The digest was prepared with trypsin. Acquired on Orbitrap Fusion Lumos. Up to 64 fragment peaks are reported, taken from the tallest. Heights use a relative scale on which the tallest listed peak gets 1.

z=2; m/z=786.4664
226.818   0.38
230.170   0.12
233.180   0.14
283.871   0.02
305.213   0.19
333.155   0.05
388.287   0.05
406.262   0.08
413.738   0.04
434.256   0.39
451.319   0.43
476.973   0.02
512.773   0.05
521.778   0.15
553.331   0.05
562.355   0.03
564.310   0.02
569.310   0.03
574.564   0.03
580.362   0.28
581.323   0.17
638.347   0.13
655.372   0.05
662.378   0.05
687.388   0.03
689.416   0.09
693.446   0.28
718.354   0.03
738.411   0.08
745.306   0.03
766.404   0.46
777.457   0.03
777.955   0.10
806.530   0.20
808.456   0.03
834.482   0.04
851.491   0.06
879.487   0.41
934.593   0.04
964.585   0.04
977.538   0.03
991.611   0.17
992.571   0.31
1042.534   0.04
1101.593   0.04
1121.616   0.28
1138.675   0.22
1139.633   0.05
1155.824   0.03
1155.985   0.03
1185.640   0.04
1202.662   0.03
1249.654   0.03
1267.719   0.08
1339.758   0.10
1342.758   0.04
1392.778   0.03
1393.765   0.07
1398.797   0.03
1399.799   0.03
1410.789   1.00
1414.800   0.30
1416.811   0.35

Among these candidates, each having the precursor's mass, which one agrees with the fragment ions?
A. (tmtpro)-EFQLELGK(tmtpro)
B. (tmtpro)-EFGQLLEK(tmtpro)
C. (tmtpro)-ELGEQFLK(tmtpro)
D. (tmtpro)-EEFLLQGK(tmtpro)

B fits best.

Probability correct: 99%
Fragment assignments: 766.404 [b4], 451.319 [y1], 879.487 [b5], 434.256 [b1], 992.571 [b6], 693.446 [y3], 1121.616 [b7], 580.362 [y2], 1138.675 [y7], 806.530 [y4], 305.213 [intact tag], 991.611 [y6], 581.323 [b2], 638.347 [b3], 777.955 [precursor-17(2+)], 738.411 [a4], 406.262 [a1], 851.491 [a5], 553.331 [a2], 333.155 [FGQ internal], 934.593 [y5], 777.457 [precursor-18(2+)], 562.355 [y2-18]